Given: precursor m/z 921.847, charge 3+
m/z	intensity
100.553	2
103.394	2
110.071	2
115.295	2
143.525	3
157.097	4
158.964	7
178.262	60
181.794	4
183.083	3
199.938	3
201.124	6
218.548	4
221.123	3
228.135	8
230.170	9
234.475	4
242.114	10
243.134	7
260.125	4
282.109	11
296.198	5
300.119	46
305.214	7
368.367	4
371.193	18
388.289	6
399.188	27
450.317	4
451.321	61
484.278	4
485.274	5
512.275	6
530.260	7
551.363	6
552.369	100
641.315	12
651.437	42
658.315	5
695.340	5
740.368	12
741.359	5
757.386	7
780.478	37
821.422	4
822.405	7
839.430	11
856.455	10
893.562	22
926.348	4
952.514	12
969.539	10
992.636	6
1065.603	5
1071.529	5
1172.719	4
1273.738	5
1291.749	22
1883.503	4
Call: LNSNTQVVLLSATMPSDVLEVTK[TMTpro] 99%
Mods: a TMTpro tag on K23
Theoretical neutral mass: 2762.5060 Da
Protein's organism: Mus musculus
Marked peaks:
201.124  int(LS)
228.135  b2
242.114  int(SAT-H2O)
243.134  int(LE)
260.125  int(SAT)
282.109  int(PSD-H2O)
300.119  int(PSD)
305.214  cleaved tag
399.188  int(PSDV)
451.321  y1
512.275  int(PSDVL)
530.260  b5
552.369  y2
641.315  int(PSDVLE)
651.437  y3
658.315  b6
757.386  b7
780.478  y4
839.430  b8-NH3
856.455  b8
893.562  y5
952.514  b9-NH3
969.539  b9
992.636  y6
1065.603  b10-NH3
1273.738  y9-H2O
1291.749  y9

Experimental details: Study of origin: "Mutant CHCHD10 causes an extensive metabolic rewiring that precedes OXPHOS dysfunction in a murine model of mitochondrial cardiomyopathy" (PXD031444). The sample comes from Mus musculus. Sample conditions: material: heart. Digestion: trypsin. The fragmentation method was HCD, and the measurements were made on Orbitrap Fusion Lumos.